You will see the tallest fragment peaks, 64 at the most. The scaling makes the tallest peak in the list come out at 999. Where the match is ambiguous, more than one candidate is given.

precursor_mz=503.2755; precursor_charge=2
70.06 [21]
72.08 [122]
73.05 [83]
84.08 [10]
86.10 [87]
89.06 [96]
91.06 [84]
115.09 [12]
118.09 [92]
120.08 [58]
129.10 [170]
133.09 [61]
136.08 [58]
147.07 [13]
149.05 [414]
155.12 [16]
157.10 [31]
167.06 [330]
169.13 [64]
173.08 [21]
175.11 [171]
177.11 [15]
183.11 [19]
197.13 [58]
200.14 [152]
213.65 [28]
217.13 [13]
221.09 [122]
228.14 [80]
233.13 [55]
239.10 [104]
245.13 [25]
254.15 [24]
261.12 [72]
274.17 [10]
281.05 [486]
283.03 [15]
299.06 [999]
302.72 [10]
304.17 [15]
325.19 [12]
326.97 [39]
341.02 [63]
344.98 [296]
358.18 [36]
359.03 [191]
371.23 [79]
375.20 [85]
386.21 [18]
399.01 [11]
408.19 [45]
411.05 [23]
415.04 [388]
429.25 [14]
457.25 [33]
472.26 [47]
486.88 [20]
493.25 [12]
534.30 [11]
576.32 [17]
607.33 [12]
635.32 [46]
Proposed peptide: NIFPYPVGV
Assignment confidence: high, 99%
Modified residues: none
Chemical formula: C50H72N10O12
Calculated mass: 1004.5331 Da
Precursor mass error: +3.3 ppm
Bonds covered: 6 of 8
From protein: Protein SCAF11 (SCAF11, Q99590)
Residues: 1227-1235
Precursor neutral mass: 1004.536 Da
Order not shown by the fragments: N1-I2, P6-V7
Marked peaks: immonium V = 72.08; immonium L/I = 86.10; y1 = 118.09; immonium F = 120.08; immonium Y = 136.08; y2-18 = 157.10; y2 = 175.11; a2 = 200.14; b2 = 228.14; b3-17 = 358.18; y4 = 371.23; b3 = 375.20; b4 = 472.26; y5 = 534.30; a5 = 607.33; b5 = 635.32

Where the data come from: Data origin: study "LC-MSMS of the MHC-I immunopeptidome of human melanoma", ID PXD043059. Taxon: Homo sapiens. Conditions of this sample: extract: MHC class I immunoprecipitated peptides. Digestion: none; peptides measured without protease treatment. Instrument = orbitrap.